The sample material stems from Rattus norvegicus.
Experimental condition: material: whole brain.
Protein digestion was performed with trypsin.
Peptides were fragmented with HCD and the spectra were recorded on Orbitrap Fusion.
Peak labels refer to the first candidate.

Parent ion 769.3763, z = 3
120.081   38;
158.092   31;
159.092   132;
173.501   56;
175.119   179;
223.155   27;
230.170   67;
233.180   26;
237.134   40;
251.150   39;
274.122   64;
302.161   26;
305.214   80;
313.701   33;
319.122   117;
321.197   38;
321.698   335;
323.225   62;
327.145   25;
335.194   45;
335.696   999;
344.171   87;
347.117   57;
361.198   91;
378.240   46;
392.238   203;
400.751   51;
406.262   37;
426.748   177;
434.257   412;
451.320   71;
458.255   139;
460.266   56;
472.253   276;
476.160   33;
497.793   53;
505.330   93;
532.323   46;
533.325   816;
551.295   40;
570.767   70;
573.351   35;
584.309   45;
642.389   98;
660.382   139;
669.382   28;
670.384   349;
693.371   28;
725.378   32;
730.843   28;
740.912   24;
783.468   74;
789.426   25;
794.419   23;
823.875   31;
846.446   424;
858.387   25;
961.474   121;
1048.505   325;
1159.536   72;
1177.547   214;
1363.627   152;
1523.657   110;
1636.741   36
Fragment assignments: y1+ (175.12) | y2+ (361.20) | y3+ (460.27) | y4+ (573.35) | y5+ (660.38) | y6+ (789.43) | y7+ (846.45) | y8+ (961.47) | y9+ (1048.51) | y10+ (1177.55) | y11+ (1363.63) | y12+ (1523.66) | y13+ (1636.74) | b1+ (434.26) | b2+ (533.33) | b3+ (670.38) | b3++ (335.70) | b4+ (783.47) | b4++ (392.24) | b5++ (472.25) | b9++ (730.84) | b11++ (823.88) | y1-NH3+ (158.09) | y2-NH3+ (344.17) | y10-H2O+ (1159.54) | b12-H2O++ (858.39) | a1+ (406.26) | a2+ (505.33) | a3+ (642.39) | int HL-CO (223.16) | int VH (237.13) | int HL (251.15) | int LC[+57.0215] (274.12) | int C[+57.0215]W-CO (319.12) | int C[+57.0215]W (347.12) | int C[+57.0215]WE (476.16) | imm. W (159.09) | whole tag (305.21)
Shortlist: {"[+304.2071]-EVHLC[+57.0215]WESDGESLVWR": "high"}
Formula: C96[13C]7H153N25[15N]2O31S
Precursor error: -2.2 ppm
Share of listed intensity explained: 79%
Cleavages seen: 15 of 15
Source protein: Alpha-mannosidase 2C1 (Man2c1, P21139)
Protein positions: 95-110
Taxon: Rattus norvegicus
Measured neutral mass: 2305.107 Da
Residues the ladder does not order: none